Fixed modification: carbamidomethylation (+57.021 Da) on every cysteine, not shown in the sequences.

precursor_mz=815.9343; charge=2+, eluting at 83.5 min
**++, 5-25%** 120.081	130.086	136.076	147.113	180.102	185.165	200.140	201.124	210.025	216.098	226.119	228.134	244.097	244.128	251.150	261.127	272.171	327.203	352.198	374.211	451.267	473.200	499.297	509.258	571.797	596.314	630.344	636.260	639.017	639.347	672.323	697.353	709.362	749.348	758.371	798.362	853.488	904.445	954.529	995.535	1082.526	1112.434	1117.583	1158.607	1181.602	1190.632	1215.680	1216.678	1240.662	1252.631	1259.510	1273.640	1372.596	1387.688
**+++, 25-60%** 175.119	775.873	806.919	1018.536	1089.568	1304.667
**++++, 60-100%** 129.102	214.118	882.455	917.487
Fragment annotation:
175.119,y1 +R
917.487,y8
1018.536,y9 +T
1089.568,y10 +A
1190.632,y11 +T
1304.667,y12 +N
214.118,b2 +VN
327.203,b3 +I
853.488,y8-CH4SO
1240.662,y12-CH4SO
697.353,b7-NH3
1252.631,b12-H2O
806.919,p-H2O++
Best hit: VNINTATPAQLM[Oxidation]SVR, confident
PTMs: oxidation on M12; Chemical formula: C68H119N21O23S; Monoisotopic mass: 1629.8508 Da; Intensity explained: 35%

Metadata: The biological material was derived from Homo sapiens. Experimental condition: material: glioblastoma cell line cells. For these spectra the fragmentation method was HCD.